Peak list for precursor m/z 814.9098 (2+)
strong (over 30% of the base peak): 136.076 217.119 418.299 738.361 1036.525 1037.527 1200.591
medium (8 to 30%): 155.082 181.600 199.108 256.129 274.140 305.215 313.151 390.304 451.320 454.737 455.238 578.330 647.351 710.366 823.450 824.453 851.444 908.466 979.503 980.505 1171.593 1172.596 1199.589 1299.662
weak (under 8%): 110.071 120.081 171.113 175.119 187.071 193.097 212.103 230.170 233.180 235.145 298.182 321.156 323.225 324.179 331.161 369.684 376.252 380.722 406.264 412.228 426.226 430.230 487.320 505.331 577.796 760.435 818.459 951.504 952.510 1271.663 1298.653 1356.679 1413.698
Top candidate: [+304.2071]-IC[+57.0215]C[+57.0215]IGAGYVGGPT
Estimated probability: 0.99
Mods: a TMTpro tag on the N-terminus, carbamidomethylation on C2 and carbamidomethylation on C3; Theoretical neutral mass: 1627.8023 Da; Intensity explained: 60%; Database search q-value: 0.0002; Source protein: UDP-glucose 6-dehydrogenase (Ugdh, O70475); Position in protein: 7-19; Taxon: Mus musculus; Measured neutral mass: 1627.805 Da; Order not shown by the fragments: P12-T13
Assignments:
y2	217.119
y3	274.140
y4	331.161
y5	430.230
b1	418.299
b2	578.330
b3	738.361
b4	851.444
b5	908.466
b6	979.503
b7	1036.525
b8	1199.589
b9	1298.653
y2-H2O	199.108
y3-H2O	256.129
y4-H2O	313.151
a1	390.304
a3	710.366
a4	823.450
a6	951.504
a8	1171.593
internal GP	155.082
internal IG	171.113
internal GGP	212.103
immonium Y	136.076
cleaved tag	305.215
a4 M+1	824.453

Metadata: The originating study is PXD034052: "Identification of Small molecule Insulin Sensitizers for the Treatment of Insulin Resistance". Sample: Mus musculus. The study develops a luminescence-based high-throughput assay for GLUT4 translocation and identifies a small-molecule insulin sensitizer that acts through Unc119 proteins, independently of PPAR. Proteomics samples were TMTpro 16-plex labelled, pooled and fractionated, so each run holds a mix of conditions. Experimental condition: multiplex: pooled TMTpro-16plex channels of mixed experimental conditions. Proteins were digested with trypsin. Acquisition: HCD on Orbitrap Eclipse.